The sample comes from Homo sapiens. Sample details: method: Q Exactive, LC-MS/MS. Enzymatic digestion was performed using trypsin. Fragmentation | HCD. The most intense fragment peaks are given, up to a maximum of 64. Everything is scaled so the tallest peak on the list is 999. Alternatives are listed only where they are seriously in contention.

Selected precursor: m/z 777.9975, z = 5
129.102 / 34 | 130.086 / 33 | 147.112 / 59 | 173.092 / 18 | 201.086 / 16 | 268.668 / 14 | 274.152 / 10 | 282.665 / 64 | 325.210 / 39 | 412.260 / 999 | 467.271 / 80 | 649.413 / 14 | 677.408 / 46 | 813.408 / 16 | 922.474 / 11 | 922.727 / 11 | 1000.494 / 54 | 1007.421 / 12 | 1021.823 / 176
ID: AELDRFC[Carbamidomethyl]DAM[Oxidation]ISIRQEIADIEEGRIDPRVNPLK, probability 60%
Observed mass: 3884.951 Da
Peak assignments:
y1-H2O	129.10
y1-NH3	130.09
y1	147.11
a2	173.09
b2	201.09
y7^2	412.26
PRVN internal	467.27
PRVNPL internal	677.41
b8	1007.42
b26^3	1021.82